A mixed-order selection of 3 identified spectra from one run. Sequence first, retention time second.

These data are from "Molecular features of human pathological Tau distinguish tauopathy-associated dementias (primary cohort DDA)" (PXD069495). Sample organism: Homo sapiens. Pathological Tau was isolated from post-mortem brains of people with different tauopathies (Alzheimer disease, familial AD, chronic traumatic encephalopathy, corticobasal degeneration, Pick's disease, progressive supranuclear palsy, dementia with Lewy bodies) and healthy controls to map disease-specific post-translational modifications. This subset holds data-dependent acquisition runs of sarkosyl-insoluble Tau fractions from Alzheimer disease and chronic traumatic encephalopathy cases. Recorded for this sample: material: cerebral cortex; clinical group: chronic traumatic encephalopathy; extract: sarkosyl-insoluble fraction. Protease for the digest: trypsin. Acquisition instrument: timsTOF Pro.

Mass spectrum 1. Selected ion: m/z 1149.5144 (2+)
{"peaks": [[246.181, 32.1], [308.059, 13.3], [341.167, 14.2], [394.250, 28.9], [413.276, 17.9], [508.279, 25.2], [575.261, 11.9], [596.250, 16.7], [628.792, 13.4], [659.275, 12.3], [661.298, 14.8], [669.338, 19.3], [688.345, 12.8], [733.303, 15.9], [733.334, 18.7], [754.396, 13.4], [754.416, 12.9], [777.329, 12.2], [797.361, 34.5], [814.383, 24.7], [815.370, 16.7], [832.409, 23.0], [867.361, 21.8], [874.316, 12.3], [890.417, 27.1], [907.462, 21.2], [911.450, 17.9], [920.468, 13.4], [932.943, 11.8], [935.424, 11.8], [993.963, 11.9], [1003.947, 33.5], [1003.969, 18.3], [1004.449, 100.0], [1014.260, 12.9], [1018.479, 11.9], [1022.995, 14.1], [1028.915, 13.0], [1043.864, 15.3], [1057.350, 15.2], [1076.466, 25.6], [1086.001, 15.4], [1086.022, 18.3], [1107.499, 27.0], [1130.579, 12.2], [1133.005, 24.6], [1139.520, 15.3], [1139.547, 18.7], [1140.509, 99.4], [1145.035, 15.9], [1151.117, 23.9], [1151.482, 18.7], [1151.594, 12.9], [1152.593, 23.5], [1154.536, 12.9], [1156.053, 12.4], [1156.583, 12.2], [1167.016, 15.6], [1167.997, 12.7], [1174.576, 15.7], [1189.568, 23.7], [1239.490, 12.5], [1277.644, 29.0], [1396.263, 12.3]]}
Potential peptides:
- QYPWGTVQVENEAHC[Trioxidation]DFVK (prob. 0.90)
Identified fragments: 246.18: y2 | 508.28: y4 | 575.26: b4 | 659.28: y5 | 669.34: int. PWGTVQ | 733.33: b6 | 814.38: b7-H2O | 815.37: b7-NH3 | 832.41: b7 | 867.36: y7 | 1003.95: y17++ | 1076.47: b18++ | 1140.51: p-H2O++ | 1239.49: y10
Eluted at 68.0 min

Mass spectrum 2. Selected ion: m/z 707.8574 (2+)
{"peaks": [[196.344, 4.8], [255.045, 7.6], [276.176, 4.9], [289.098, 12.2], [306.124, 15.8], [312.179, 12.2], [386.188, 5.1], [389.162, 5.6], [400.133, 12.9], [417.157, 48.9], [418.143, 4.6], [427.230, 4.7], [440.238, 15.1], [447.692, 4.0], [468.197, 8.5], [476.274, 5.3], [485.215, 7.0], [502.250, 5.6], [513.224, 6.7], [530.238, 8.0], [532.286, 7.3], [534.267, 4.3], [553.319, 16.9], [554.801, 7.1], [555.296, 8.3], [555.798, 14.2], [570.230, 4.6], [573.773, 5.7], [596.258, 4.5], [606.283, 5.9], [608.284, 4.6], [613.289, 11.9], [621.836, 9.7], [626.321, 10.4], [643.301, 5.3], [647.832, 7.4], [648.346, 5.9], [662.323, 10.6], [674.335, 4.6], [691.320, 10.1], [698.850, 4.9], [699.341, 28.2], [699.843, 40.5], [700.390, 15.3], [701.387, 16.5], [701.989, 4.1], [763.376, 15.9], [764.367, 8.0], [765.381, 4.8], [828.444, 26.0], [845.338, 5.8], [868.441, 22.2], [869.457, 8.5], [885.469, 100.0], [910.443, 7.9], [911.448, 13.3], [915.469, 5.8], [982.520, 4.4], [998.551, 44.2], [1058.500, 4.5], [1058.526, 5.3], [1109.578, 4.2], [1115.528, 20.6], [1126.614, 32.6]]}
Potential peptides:
- C[Propionamide]NQLGQFLQHR (prob. 0.99)
Identified fragments: 289.10: b2 | 312.18: y2 | 389.16: a3 | 400.13: b3-NH3 | 417.16: b3 | 427.23: int. QLGQ | 440.24: y3 | 530.24: b4 | 553.32: y4 | 555.30: y9-NH3++ | 570.23: b5-NH3 | 698.85: p-H2O++ | 699.34: p-NH3++ | 699.84: p-NH3++ isotope | 700.39: y5 | 828.44: y6 | 868.44: y7-NH3 | 885.47: y7 | 998.55: y8 | 1109.58: y9-NH3 | 1126.61: y9
Eluted at 40.4 min

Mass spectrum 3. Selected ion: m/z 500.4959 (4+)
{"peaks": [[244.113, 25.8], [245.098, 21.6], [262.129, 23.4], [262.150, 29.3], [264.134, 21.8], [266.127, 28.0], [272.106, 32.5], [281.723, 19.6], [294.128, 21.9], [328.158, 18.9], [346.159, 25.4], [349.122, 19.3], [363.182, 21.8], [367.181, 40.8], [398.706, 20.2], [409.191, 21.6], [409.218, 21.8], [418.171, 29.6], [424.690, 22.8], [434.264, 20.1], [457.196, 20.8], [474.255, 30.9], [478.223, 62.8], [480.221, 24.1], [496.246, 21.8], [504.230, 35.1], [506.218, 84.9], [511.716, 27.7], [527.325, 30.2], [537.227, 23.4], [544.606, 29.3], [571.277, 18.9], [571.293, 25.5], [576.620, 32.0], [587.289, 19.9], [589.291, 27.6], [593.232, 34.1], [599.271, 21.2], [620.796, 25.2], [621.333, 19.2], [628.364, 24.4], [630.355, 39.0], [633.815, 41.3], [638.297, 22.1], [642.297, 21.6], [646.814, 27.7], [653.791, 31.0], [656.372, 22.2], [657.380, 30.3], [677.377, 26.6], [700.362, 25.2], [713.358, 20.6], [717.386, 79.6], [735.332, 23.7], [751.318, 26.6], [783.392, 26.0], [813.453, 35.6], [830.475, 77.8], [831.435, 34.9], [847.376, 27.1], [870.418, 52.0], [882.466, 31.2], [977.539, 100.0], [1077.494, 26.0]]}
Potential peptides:
- PC[Propionamide]PHQVDC[Propionamide]FLSRPTEK (prob. 0.99)
Identified fragments: 244.11: a2 | 272.11: b2 | 367.18: b6++ | 424.69: b7++ | 474.26: y4 | 478.22: a4 | 480.22: int. HQVD | 496.25: p-NH3++++ | 506.22: b4 | 511.72: b8++ | 537.23: int. C[Propionamide]PHQ | 576.62: y14+++ | 630.36: y5 | 633.82: y10++ | 700.36: y6-NH3 | 717.39: y6 | 751.32: int. PHQVDC[Propionamide] | 813.45: y7-NH3 | 830.48: y7 | 977.54: y8
Eluted at 35.4 min